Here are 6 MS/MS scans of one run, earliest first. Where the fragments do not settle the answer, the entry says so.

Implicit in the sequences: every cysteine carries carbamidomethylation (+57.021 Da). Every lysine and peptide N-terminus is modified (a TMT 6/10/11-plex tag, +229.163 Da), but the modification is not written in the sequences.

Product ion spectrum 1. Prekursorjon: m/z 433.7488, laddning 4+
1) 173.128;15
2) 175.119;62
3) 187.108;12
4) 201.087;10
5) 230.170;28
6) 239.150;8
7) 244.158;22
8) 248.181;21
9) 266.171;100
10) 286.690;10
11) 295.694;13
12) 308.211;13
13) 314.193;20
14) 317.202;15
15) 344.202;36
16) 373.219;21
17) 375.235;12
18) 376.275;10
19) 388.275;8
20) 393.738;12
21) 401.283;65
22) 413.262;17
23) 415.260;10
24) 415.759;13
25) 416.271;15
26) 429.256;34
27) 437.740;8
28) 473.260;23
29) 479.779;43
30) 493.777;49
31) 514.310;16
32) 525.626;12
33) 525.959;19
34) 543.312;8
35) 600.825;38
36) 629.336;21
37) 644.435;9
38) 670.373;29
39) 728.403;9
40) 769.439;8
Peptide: SVRDVAEVDTVRR isolated at M+1, probability 99%
Fragment matches:
mz,ion
175.119,y1
201.087,int AE
230.170,tag ion
266.171,y4++
286.690,b3++
314.193,y2-NH3
317.202,b1
344.202,b4++
373.219,y6++
388.275,a2
393.738,b5++
413.262,y3-NH3
416.271,b2
429.256,b6++
437.740,y7++
473.260,y8++
493.777,b7++
514.310,y4-NH3
543.312,b8++
600.825,b9++
629.336,y5-NH3
670.373,b4-NH3
728.403,y6-NH3
769.439,b5-NH3

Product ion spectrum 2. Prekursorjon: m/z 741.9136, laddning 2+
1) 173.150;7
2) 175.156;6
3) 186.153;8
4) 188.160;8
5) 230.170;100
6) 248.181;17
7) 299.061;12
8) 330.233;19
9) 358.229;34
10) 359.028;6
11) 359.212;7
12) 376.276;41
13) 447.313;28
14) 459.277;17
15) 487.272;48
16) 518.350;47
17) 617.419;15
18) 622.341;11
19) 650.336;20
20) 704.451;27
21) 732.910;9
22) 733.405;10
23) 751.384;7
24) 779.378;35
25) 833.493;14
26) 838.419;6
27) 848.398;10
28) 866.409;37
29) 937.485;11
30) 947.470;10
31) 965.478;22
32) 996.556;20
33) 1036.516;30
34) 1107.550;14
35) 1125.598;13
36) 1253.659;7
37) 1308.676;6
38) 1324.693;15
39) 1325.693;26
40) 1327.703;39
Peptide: QQ[+0.9840]YESVAAK, probability 90% / Q[+0.9840]QYESVAAK, probability 5%
Error: -0.3 ppm
Fragment matches under the best match:
mz,ion
230.170,tag ion
330.233,a1
358.229,b1
376.276,y1
447.313,y2
459.277,a2
487.272,b2
518.350,y3
617.419,y4
622.341,a3
650.336,b3
704.451,y5
732.910,precursor-H2O++
733.405,precursor-NH3++
751.384,a4
779.378,b4
833.493,y6
838.419,a5
848.398,b5-H2O
866.409,b5
937.485,a6
947.470,b6-H2O
965.478,b6
996.556,y7
1036.516,b7
1107.550,b8
1125.598,y8

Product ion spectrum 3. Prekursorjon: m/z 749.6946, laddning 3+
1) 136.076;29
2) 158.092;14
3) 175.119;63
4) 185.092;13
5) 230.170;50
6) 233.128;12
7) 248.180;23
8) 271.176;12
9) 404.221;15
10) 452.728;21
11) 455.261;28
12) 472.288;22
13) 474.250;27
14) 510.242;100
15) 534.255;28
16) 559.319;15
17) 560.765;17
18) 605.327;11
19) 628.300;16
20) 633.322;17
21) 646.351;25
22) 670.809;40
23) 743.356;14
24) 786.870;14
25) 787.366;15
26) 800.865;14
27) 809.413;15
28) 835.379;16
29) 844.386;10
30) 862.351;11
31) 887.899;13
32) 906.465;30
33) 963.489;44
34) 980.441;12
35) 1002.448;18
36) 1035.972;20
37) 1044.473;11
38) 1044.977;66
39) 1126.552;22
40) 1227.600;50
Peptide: SGCVRDDTYGPYSSPSLR isolated at M+1, probability 99%
Fragment matches:
mz,ion
136.076,Y immonium
158.092,y1-NH3
175.119,y1
185.092,int SP
230.170,tag ion
271.176,y2-NH3
452.728,b6++
455.261,y4-NH3
472.288,y4
510.242,b7++
534.255,b3
559.319,y5
560.765,b8++
605.327,a4
633.322,b4
646.351,y6
670.809,b10++
743.356,precursor-H2O+++
800.865,b12++
809.413,y7
835.379,b13-H2O++
844.386,b13++
887.899,b14++
906.465,y8
963.489,y9
1002.448,b7-NH3
1126.552,y10
1227.600,y11

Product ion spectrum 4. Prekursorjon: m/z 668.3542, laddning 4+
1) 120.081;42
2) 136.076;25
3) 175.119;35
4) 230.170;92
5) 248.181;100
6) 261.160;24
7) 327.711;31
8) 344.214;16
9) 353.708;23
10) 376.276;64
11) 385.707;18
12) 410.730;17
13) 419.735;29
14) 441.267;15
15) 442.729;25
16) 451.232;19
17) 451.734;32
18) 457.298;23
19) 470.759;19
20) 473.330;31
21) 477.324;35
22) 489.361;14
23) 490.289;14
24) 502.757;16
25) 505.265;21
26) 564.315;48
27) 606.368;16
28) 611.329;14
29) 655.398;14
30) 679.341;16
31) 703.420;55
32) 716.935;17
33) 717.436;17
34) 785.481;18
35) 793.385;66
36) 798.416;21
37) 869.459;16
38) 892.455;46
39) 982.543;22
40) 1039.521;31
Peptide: NLPEDAIHTM[+15.9949]IEN[+0.9840]LQPETK isolated at M+2, probability 75% / NLPEDAIHTM[+15.9949]IENLQ[+0.9840]PETK isolated at M+2, probability 10% / another sequence or form, probability 15%
Fragment matches under the best match:
mz,ion
230.170,tag ion
344.214,b1
376.276,y1
457.298,b2
477.324,y2
606.368,y3
703.420,y4
798.416,b5
869.459,b6
982.543,b7

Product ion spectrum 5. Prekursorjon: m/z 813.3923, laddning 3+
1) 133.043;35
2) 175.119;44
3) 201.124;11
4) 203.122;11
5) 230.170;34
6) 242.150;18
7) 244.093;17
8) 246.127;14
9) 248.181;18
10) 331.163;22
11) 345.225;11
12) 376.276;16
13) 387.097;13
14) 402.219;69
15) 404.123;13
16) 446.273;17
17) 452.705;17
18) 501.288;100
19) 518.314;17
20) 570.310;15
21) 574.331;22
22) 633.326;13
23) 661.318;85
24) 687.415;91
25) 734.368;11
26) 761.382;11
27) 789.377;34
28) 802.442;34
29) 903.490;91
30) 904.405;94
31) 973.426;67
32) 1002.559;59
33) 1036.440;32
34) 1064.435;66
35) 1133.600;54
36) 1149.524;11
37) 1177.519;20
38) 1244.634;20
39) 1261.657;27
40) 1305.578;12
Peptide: GDVCQDCIQMVTDIQTAVR, probability 99%
Error: -2.1 ppm
Fragment matches:
mz,ion
133.043,C(cam) immonium
175.119,y1
201.124,int VT
230.170,tag ion
242.150,int IQ
244.093,int QD
345.225,y3
402.219,b2
404.123,int CQD
446.273,y4
501.288,b3
574.331,y5
633.326,a4
661.318,b4
687.415,y6
761.382,a5
789.377,b5
802.442,y7
903.490,y8
904.405,b6
1002.559,y9
1036.440,a7
1064.435,b7
1133.600,y10
1149.524,a8
1177.519,b8
1244.634,y11-NH3
1261.657,y11
1305.578,b9

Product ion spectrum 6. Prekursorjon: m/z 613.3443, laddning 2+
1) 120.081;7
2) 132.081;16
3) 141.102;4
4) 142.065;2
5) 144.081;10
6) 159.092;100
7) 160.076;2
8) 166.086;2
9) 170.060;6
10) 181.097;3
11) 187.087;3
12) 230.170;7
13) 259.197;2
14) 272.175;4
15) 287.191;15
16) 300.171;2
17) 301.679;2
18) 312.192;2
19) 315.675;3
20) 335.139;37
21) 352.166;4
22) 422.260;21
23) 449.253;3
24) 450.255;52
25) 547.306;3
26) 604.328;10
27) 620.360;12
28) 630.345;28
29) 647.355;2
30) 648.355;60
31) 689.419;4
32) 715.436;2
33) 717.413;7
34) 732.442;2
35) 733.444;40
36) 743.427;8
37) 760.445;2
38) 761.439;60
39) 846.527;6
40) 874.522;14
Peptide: GYPTLLWF, probability 99%
Error: -0.4 ppm
Fragment matches:
mz,ion
120.081,F immonium
159.092,W immonium
166.086,y1
230.170,tag ion
259.197,a1
272.175,int LW-CO
287.191,b1
300.171,int LW
312.192,int PTL
352.166,y2
422.260,a2
450.255,b2
547.306,b3
620.360,a4
630.345,b4-H2O
648.355,b4
733.444,a5
743.427,b5-H2O
761.439,b5
846.527,a6
874.522,b6

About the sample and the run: Taxonomy: Homo sapiens. The sample: material: lung tissue; clinical group: never-smoker lung adenocarcinoma without EGFR or ALK alteration; extract: tryptic peptides, high-pH reversed-phase fraction, global proteome; fraction: 1. Enzyme used for proteolysis: trypsin. Which instrument and fragmentation? Q Exactive and HCD.